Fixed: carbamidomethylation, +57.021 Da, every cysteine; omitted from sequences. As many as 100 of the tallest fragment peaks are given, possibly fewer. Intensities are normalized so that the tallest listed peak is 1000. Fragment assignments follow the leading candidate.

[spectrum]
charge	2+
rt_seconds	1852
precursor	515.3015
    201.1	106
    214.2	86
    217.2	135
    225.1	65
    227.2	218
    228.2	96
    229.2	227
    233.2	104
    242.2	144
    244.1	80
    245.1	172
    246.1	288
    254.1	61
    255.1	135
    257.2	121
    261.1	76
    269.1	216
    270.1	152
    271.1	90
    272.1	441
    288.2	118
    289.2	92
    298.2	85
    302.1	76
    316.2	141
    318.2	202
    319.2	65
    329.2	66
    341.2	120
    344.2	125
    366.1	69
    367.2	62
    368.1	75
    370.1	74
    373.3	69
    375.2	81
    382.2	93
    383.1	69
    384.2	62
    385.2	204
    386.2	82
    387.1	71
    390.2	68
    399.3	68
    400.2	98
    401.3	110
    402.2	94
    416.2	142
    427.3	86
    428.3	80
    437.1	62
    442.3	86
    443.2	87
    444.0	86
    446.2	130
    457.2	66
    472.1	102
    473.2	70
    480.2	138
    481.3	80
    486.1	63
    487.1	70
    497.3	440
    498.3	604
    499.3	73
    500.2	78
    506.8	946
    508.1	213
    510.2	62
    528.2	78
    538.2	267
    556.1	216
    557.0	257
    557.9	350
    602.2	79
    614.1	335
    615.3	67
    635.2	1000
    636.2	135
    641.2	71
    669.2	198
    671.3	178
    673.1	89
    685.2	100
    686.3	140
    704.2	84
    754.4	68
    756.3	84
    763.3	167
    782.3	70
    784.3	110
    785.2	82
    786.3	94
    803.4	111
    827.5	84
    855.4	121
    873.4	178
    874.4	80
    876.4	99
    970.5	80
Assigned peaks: y2 = 246.1, y4 = 416.2, y7 = 786.3, y8 = 873.4, b2 = 244.1, b6 = 671.3, b8 = 855.4, y3-H2O = 341.2, a3 = 329.2, y8 13C = 874.4
Suggested sequence: RSIAWGIAR
Confidence: 99%
Monoisotopic mass: 1028.5879 Da; Precursor error: +0.5 ppm; Bond coverage: 6 of 8; From protein: Enoyl-[acyl-carrier-protein] reductase [NADH] FabI (fabI, P54616); Species: Bacillus subtilis; Residues whose order the peaks leave open: I3-W5

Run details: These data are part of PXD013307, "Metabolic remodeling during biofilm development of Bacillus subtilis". The biological source of the sample is Bacillus subtilis subsp. subtilis NCIB 3610 = ATCC 6051 = DSM 10. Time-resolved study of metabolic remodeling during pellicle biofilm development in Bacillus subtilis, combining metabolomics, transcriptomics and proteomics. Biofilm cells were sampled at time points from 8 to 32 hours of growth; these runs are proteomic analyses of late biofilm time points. enzyme=trypsin. Ions fragmented via HCD. Expect fragment mass errors of up to 0.5 m/z.